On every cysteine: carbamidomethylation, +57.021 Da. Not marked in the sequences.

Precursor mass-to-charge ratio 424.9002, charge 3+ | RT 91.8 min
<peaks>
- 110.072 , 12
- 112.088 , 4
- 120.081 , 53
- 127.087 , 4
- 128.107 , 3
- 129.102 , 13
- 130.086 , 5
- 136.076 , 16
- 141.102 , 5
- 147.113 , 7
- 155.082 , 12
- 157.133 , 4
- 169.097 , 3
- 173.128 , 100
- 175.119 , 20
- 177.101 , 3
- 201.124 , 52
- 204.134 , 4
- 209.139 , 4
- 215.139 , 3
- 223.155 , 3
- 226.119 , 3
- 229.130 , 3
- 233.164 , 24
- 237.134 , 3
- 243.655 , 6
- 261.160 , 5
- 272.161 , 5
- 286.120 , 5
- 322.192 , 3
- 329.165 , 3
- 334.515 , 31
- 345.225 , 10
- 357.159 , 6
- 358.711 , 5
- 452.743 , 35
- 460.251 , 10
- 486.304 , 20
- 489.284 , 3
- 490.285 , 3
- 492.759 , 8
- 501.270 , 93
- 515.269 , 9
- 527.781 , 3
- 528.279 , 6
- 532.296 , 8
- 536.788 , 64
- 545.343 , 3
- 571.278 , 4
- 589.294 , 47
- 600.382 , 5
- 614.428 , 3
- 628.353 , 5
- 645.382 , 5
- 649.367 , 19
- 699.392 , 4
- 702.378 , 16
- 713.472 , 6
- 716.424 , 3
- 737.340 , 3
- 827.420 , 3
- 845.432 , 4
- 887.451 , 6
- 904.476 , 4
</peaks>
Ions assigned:
175.119  y_1 +R
532.296  y_5
645.382  y_6 +L
716.424  y_7 +A
358.711  y_7 2+
904.476  y_9 +GM
452.743  y_9 2+
501.270  y_10 2+ +P
334.515  y_10 3+
536.788  y_11 2+ +A
201.124  b_2 +SL
272.161  b_3 +A
515.269  y_5-NH3
628.353  y_6-NH3
699.392  y_7-NH3
887.451  y_9-NH3
492.759  y_10-NH3 2+
527.781  y_11-H2O 2+
528.279  y_11-NH3 2+
173.128  a_2
127.087  int PG-CO
141.102  int AP-CO
155.082  int PG
169.097  int AP
226.119  int APG
286.120  int PGM
357.159  int APGM
112.088  imm(R-NH3)
Candidate peptides:
  SLAPGMALGSGRR: confident, 99%
PTMs: none
Molecular formula: C52H93N19O16S
Calculated monoisotopic mass: 1271.6768 Da
Precursor error: +1.5 ppm
Cleavages seen: 7 of 12
Protein: Ladinin-1 (LAD1, O00515)
Order not shown by the fragments: S1-L2, G5-M6, G9-R12

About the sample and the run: Sampled organism(s): Homo sapiens. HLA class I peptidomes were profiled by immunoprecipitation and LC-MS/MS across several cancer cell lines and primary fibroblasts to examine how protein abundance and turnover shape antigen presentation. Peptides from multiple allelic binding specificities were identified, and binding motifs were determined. The sample: strain: HCC1937; material: cells; extract: HLA class I bound peptides (immunoprecipitation); method: Q Exactive. The data were collected using HCD fragmentation.